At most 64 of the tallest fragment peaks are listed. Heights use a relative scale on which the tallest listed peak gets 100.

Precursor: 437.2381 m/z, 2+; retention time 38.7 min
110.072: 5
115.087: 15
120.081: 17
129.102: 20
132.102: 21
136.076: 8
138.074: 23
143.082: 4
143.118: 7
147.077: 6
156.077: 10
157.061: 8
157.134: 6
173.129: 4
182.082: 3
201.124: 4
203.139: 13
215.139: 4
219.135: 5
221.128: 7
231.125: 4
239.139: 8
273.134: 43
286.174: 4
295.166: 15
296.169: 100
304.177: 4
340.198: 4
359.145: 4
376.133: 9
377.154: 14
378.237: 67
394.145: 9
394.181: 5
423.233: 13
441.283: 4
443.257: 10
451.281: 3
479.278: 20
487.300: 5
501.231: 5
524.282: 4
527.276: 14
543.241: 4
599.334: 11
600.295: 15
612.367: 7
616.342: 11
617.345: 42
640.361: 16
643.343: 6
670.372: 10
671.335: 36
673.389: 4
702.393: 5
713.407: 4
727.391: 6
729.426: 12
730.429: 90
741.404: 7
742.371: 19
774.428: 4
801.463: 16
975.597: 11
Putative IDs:
1. KAEGDVAAL (0.90)
Mods: none
Precursor mass error: +1.5 ppm
Share of listed intensity explained: 13%
Bond coverage: 4 of 8
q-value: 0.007
From protein: Tropomyosin alpha-4 chain (TPM4, P67936)
Position in protein: 44-52
Taxon: Homo sapiens
Precursor neutral mass: 872.462 Da
Explained peaks:
110.072: 5 [n/a]
115.087: 15 [n/a]
120.081: 17 [n/a]
129.102: 20 [n/a]
132.102: 21 [y1]
136.076: 8 [n/a]
138.074: 23 [n/a]
143.082: 4 [n/a]
143.118: 7 [n/a]
147.077: 6 [n/a]
156.077: 10 [n/a]
157.061: 8 [n/a]
157.134: 6 [n/a]
173.129: 4 [n/a]
182.082: 3 [n/a]
201.124: 4 [n/a]
203.139: 13 [y2]
215.139: 4 [n/a]
219.135: 5 [n/a]
221.128: 7 [n/a]
231.125: 4 [n/a]
239.139: 8 [n/a]
273.134: 43 [n/a]
286.174: 4 [n/a]
295.166: 15 [n/a]
296.169: 100 [n/a]
304.177: 4 [n/a]
340.198: 4 [n/a]
359.145: 4 [n/a]
376.133: 9 [n/a]
377.154: 14 [n/a]
378.237: 67 [n/a]
394.145: 9 [n/a]
394.181: 5 [n/a]
423.233: 13 [n/a]
441.283: 4 [n/a]
443.257: 10 [n/a]
451.281: 3 [n/a]
479.278: 20 [n/a]
487.300: 5 [n/a]
501.231: 5 [b5]
524.282: 4 [n/a]
527.276: 14 [n/a]
543.241: 4 [n/a]
599.334: 11 [n/a]
600.295: 15 [b6]
612.367: 7 [n/a]
616.342: 11 [n/a]
617.345: 42 [n/a]
640.361: 16 [n/a]
643.343: 6 [a7]
670.372: 10 [n/a]
671.335: 36 [b7]
673.389: 4 [n/a]
702.393: 5 [n/a]
713.407: 4 [n/a]
727.391: 6 [n/a]
729.426: 12 [n/a]
730.429: 90 [n/a]
741.404: 7 [n/a]
742.371: 19 [b8]
774.428: 4 [n/a]
801.463: 16 [n/a]
975.597: 11 [n/a]

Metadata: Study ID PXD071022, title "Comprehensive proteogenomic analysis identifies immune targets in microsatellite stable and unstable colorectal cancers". Biological source: Homo sapiens. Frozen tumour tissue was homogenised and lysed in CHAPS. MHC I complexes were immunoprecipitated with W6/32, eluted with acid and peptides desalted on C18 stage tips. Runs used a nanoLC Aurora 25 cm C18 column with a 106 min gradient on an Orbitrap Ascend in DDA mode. Sample conditions: material: primary tumor tissue (colon); clinical group: colorectal adenocarcinoma; extract: HLA class I peptides (W6/32 immunoprecipitation). The workflow contained no protease digestion step. What were the spectra measured on? Orbitrap Ascend.